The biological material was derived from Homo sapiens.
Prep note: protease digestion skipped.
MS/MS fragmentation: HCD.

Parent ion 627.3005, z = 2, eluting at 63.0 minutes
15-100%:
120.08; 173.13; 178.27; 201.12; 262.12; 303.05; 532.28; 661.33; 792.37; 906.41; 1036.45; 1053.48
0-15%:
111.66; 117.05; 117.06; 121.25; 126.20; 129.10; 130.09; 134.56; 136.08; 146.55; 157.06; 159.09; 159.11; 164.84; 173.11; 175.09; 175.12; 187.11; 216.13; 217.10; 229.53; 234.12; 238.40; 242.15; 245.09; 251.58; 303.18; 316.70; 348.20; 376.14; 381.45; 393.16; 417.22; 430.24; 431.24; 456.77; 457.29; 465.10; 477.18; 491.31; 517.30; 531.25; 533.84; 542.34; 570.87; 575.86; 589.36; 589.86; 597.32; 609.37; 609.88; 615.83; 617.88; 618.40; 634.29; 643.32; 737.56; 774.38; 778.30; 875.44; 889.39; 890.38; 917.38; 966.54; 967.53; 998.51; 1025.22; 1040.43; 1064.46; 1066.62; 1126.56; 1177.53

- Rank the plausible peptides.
  SIFNMETQQR
How sure: 99%

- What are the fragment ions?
  y1+ 175.12, y2+ 303.18, y3+ 431.24, y4+ 532.28, y5+ 661.33, y6+ 792.37, y7+ 906.41, y8+ 1053.48, b2+ 201.12, b3+ 348.20, y5-H2O+ 643.32, y8-NH3+ 1036.45, a2+ 173.13, internal-FN-CO 234.12, internal-FN 262.12, internal-FNM 393.16, immonium F 120.08

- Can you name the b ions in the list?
  b2 and b3.